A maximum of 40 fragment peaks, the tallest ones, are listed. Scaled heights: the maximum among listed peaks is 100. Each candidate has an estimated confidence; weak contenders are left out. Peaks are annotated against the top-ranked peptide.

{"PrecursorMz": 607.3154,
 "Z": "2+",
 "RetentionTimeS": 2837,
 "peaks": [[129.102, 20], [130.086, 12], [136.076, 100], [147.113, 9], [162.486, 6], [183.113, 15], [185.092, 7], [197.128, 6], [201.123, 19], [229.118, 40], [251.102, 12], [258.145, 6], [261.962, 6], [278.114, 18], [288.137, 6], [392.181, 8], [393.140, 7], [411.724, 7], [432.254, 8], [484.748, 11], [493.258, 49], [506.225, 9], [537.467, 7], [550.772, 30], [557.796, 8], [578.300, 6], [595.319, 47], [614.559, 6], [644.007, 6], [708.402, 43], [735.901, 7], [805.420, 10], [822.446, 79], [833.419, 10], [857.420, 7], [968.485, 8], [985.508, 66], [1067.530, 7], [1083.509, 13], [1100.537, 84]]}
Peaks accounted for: {"147.113": "y(1) +K", "432.254": "y(3) +RE", "595.319": "y(4) +Y", "708.402": "y(5) +L", "822.446": "y(6) +N", "411.724": "y(6)^2+", "985.508": "y(7) +Y", "493.258": "y(7)^2+", "1100.537": "y(8) +D", "550.772": "y(8)^2+", "229.118": "b(2) +ID", "392.181": "b(3) +Y", "506.225": "b(4) +N", "129.102": "y(1)-H2O", "130.086": "y(1)-NH3", "258.145": "y(2)-H2O", "805.420": "y(6)-NH3", "968.485": "y(7)-NH3", "484.748": "y(7)-NH3^2+", "1083.509": "y(8)-NH3", "201.123": "a(2)", "278.114": "int(YN)", "393.140": "int(DYN)", "136.076": "imm Y"}
Interpretation: IDYNLYREK (99%)
Modifications: none | Calculated monoisotopic mass: 1212.6139 Da | Error: +1.9 ppm | Intensity explained: 85% | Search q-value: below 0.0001 | Source protein: Cyclin-T-like (LOC113504303, A0A7E5WQB7) | Protein's organism: Trichoplusia ni | Neutral mass: 1212.616 Da

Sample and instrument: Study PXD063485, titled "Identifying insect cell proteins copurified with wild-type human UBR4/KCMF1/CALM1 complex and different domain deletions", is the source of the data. Sample organism: Trichoplusia ni. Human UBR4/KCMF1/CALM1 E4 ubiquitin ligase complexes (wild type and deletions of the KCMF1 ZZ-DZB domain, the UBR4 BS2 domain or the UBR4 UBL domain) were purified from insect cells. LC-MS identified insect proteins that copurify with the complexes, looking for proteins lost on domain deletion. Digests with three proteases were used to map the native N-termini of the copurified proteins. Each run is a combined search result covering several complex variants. The protein sample was treated with trypsin for digestion. MS/MS on Orbitrap Exploris 480, fragmentation by HCD.